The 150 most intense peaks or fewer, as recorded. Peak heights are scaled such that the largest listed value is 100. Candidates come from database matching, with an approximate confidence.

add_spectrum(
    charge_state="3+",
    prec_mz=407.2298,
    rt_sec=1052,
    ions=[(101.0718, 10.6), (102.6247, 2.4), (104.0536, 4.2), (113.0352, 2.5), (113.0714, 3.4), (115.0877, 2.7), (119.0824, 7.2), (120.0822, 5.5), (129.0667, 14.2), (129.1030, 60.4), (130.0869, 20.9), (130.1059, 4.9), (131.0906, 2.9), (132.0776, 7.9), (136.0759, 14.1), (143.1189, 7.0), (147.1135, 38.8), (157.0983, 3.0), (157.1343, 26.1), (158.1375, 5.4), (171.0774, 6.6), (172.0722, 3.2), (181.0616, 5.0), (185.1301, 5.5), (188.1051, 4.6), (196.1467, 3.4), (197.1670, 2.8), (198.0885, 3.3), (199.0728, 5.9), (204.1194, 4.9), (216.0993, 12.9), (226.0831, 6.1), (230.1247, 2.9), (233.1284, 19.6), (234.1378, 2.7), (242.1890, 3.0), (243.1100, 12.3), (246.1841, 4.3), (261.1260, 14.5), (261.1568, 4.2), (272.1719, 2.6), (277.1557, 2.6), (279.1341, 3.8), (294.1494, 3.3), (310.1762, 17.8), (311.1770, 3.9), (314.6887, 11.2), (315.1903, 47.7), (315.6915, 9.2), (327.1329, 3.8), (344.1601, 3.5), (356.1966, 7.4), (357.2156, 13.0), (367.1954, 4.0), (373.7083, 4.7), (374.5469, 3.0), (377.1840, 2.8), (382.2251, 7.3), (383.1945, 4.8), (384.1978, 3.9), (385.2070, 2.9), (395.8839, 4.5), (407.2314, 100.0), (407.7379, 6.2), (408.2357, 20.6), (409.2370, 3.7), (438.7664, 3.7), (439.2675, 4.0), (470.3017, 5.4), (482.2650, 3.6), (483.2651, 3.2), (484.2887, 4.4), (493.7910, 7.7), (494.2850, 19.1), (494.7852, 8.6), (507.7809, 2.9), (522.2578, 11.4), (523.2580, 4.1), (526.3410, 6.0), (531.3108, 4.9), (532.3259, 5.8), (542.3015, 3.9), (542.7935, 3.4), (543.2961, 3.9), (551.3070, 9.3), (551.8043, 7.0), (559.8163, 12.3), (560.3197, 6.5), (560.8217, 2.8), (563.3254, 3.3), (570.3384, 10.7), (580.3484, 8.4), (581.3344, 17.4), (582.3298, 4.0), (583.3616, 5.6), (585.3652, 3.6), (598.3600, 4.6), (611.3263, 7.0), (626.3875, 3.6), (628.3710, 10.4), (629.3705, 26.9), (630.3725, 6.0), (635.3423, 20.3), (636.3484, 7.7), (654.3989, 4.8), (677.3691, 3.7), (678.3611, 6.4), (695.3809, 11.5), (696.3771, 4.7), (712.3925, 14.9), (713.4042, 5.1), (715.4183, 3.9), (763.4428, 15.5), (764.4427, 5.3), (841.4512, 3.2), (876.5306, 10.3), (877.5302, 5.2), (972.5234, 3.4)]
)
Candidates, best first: {"TNQLKLDPYK": "99%"}
PTMs: none
Monoisotopic mass: 1218.6608 Da
Precursor mass error: +5.5 ppm
Explained intensity: 49%
From protein: Fe-S oxidoreductase (SAMN02745219_00879, A0A1M6DAP5)
Location: 325-334
Measured neutral mass: 1218.668 Da
Residues the ladder does not order: none
Assignments: 147.1135 y1, 310.1762 y2, 204.1194 y3++, 522.2578 y4, 635.3423 y5, 763.4428 y6, 382.2251 y6++, 876.5306 y7, 438.7664 y7++, 559.8163 y9++, 216.0993 b2, 344.1601 b3, 129.1030 y1-H2O, 130.0869 y1-NH3, 373.7083 y6-NH3++, 493.7910 y8-H2O++, 494.2850 y8-NH3++, 551.3070 y9-NH3++, 198.0885 b2-H2O, 199.0728 b2-NH3, 327.1329 b3-NH3, 188.1051 a2, 407.2314 precursor+++, 356.1966 internal NQL, 357.2156 internal KLD, 470.3017 internal LKLD, 484.2887 internal NQLK, 101.0718 imm Q, 136.0759 imm Y, 130.1059 y1-H2O 13C, 131.0906 y1-NH3 13C, 311.1770 y2 13C, 439.2675 y7++ 13C, 494.7852 y8-NH3++ 13C, 523.2580 y4 13C, 551.8043 y9-NH3++ 13C, 560.3197 y9++ 13C, 560.8217 y9++ 13C2, 636.3484 y5 13C, 764.4427 y6 13C, 877.5302 y7 13C

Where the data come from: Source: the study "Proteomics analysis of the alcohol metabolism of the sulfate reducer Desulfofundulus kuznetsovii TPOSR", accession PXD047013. The sample under study is from Desulfofundulus sp. TPOSR. Sample conditions: strain: TPOSR (DSM 110707); genome: GCF_011393055.1; material: cells; treatment: methanol (20 mM) as electron donor; time: mid-exponential phase. Proteolytic enzyme: trypsin. The mass spectrometer used was Orbitrap Exploris 480, with HCD as the fragmentation method.